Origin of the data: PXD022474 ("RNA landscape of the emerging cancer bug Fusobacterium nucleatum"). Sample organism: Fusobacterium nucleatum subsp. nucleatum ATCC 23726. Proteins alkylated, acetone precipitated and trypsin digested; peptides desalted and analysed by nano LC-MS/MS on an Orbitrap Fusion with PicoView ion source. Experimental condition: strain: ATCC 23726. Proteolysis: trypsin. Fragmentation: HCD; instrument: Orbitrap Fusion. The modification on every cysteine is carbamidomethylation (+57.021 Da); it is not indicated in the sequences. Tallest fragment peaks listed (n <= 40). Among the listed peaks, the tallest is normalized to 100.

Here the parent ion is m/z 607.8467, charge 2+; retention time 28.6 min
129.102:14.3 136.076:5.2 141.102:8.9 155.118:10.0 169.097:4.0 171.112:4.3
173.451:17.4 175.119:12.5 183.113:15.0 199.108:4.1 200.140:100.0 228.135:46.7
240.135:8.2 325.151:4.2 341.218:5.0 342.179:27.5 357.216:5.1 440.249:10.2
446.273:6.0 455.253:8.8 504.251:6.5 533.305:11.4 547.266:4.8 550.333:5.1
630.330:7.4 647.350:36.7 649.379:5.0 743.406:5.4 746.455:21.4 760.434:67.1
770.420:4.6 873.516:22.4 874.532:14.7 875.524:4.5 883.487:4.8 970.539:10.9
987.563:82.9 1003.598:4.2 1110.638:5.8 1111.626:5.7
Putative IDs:
#1 NINILNSGTIR (near certain, 99%)
Modified residues: none
Precursor error: +0.8 ppm
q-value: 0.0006
Species: Fusobacterium nucleatum
Observed mass: 1213.679 Da
Ions assigned:
129.102:14.3[n/a] 136.076:5.2[n/a] 141.102:8.9[n/a] 155.118:10.0[n/a] 169.097:4.0[n/a] 171.112:4.3[n/a]
173.451:17.4[n/a] 175.119:12.5[y1] 183.113:15.0[n/a] 199.108:4.1[n/a] 200.140:100.0[a2] 228.135:46.7[b2]
240.135:8.2[n/a] 325.151:4.2[b3-NH3] 341.218:5.0[int. INI] 342.179:27.5[b3] 357.216:5.1[n/a] 440.249:10.2[n/a]
446.273:6.0[y4] 455.253:8.8[n/a] 504.251:6.5[n/a] 533.305:11.4[y5] 547.266:4.8[n/a] 550.333:5.1[b5-H2O]
630.330:7.4[n/a] 647.350:36.7[y6] 649.379:5.0[n/a] 743.406:5.4[y7-NH3] 746.455:21.4[n/a] 760.434:67.1[y7]
770.420:4.6[n/a] 873.516:22.4[y8] 874.532:14.7[n/a] 875.524:4.5[n/a] 883.487:4.8[n/a] 970.539:10.9[y9-NH3]
987.563:82.9[y9] 1003.598:4.2[n/a] 1110.638:5.8[n/a] 1111.626:5.7[n/a]